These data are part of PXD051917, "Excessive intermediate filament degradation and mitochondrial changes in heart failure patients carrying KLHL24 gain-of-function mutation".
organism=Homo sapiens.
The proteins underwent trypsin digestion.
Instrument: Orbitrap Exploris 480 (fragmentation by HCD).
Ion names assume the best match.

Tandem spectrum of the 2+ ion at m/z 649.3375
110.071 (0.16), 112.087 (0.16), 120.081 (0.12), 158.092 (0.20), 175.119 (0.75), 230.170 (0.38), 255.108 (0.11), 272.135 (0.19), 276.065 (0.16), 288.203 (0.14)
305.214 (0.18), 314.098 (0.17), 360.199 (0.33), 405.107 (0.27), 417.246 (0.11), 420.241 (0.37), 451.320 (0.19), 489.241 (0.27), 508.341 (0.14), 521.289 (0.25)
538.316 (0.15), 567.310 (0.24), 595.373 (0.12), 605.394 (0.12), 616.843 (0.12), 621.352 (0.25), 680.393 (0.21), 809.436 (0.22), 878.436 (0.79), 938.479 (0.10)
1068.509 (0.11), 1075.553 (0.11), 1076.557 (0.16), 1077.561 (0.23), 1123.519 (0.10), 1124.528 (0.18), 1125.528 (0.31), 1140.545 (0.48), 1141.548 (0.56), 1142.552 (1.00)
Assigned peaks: 175.119 is y(1) +R; 360.199 is y(3) +AN; 489.241 is y(4) +E; 878.436 is y(7) +FLE; 420.241 is b(1) +(tmtpro)-D; 567.310 is b(2) +F; 680.393 is b(3) +L; 809.436 is b(4) +E; 938.479 is b(5) +E; 158.092 is y(1)-NH3; 272.135 is y(2)-NH3; 112.087 is imm(R-NH3); 120.081 is imm(F); 305.214 is tag ion
Best hit: (tmtpro)-DFLEEANR 0.99
Molecular formula: C50[13C]7H89N13[15N]2O19
Error: -2.3 ppm
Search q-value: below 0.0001
From protein: Ribosomal RNA-processing protein 8 (RRP8, O43159)
Protein positions: 373-380
Neutral mass: 1296.660 Da
Order taken from the database: A6-N7